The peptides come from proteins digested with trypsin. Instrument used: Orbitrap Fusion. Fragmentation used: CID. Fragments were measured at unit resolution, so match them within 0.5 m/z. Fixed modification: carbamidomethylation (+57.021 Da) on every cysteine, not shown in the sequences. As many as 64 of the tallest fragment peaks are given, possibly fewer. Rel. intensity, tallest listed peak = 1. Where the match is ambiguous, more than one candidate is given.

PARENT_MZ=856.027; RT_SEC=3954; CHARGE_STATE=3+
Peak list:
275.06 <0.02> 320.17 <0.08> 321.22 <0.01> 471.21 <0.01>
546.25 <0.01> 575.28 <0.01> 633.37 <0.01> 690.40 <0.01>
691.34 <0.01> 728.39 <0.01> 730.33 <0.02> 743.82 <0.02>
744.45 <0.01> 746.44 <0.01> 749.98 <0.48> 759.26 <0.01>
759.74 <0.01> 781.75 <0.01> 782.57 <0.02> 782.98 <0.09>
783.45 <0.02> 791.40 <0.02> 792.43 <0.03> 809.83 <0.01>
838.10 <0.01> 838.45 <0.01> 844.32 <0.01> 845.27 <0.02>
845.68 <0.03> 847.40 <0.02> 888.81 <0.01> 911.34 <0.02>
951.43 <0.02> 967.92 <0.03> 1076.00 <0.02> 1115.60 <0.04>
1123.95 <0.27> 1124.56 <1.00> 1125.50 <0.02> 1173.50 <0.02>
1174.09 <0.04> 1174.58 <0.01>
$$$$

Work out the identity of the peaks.
791.40  y8
845.68  y16++
911.34  y17++
1123.95  y21++
749.98  y21+++
782.98  y22+++
320.17  b3

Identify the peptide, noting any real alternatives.
GYVPSELMATHGEDQCTDNEGGAK
Estimated probability: 99%

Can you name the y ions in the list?
y8, y16, y17, y21 and y22.

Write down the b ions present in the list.
b3.

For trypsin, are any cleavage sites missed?
No.